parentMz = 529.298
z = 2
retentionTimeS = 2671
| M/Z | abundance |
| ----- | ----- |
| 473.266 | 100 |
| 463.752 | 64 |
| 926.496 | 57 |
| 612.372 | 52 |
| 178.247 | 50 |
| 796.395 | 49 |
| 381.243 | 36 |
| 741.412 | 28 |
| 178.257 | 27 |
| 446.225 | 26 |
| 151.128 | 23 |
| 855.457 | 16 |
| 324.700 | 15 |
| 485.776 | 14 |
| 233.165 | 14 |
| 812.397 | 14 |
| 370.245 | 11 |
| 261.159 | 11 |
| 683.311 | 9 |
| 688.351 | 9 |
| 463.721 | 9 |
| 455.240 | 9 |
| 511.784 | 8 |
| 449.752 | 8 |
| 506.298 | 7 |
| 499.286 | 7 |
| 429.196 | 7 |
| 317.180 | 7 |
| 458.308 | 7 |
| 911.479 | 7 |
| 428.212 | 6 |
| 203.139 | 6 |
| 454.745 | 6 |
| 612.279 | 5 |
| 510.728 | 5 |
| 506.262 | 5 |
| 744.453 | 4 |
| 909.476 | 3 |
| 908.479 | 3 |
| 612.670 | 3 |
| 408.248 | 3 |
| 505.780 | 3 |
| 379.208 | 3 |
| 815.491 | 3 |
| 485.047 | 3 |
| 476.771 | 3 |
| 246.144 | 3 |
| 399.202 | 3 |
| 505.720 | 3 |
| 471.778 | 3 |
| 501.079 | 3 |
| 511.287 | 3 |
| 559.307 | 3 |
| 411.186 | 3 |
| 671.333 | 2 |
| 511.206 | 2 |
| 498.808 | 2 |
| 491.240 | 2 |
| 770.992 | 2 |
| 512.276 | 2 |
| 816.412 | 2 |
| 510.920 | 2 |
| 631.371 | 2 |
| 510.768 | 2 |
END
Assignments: 203.139: y2+ | 317.180: y3+ | 370.245: b3+ | 428.212: y4-H2O+ | 429.196: y4-NH3+ | 446.225: y4+ | 454.745: b8-H2O++ | 455.240: b8-NH3++ | 463.752: b8++ | 499.286: b4+ | 559.307: y5+ | 612.372: b5+ | 671.333: y6-NH3+ | 688.351: y6+ | 741.412: b6+ | 816.412: y7+ | 855.457: b7+ | 908.479: b8-H2O+ | 909.476: b8-NH3+ | 911.479: y8-H2O+ | 926.496: b8+
Top candidate: KLQEIENAI - 0.99
Calculated mass: 1056.5815 Da
Share of listed intensity explained: 41%

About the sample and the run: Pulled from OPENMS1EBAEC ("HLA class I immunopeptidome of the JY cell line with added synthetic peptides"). The biological source of the sample is Homo sapiens. Sample details: strain: JY cell line. Was there a digestion step? No, the peptides were measured without protease treatment. The peptide ions were fragmented by CID.